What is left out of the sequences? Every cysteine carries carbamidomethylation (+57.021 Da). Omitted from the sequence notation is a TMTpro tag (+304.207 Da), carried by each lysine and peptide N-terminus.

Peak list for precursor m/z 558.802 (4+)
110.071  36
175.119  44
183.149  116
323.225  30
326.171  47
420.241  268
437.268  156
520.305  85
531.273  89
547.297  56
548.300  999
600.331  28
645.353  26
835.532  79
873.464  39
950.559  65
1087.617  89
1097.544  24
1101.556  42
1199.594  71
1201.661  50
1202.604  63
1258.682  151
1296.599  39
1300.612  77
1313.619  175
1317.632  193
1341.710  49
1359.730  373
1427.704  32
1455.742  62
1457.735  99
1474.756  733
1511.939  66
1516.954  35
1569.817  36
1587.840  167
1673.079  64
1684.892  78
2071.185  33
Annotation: 175.119 (y1 +R), 835.532 (y4 +EVK), 950.559 (y5 +D), 1087.617 (y6 +H), 1201.661 (y7 +N), 1258.682 (y8 +G), 1359.730 (y9 +T), 1474.756 (y10 +D), 1587.840 (y11 +I), 1684.892 (y12 +P), 420.241 (b1 +D), 548.300 (b2 +Q), 645.353 (b3 +P), 873.464 (b5 +ID), 1341.710 (y9-H2O), 1457.735 (y10-NH3), 1569.817 (y11-H2O), 531.273 (b2-NH3), 520.305 (a2), 326.171 (internal PID), 110.071 (Imm-H)
Leading candidate: DQPIDTGNHDEVKR
Estimated confidence: 99%
Mods: only the fixed ones; Elemental formula: C82[13C]14H156N24[15N]4O32; Calculated mass: 2231.1792 Da; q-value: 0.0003; Measured neutral mass: 2231.179 Da; Residues the ladder does not order: E11-K13

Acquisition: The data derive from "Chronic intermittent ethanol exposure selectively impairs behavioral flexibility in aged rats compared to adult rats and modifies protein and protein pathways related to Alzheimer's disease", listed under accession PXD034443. The biological source of the sample is Rattus norvegicus. Conditions of this sample: material: hippocampus; time: aged (70 weeks old at start); tmt mix: ethanol gavage and water gavage rats; fraction: 13. Digestion was done with trypsin. Which instrument? Q Exactive HF.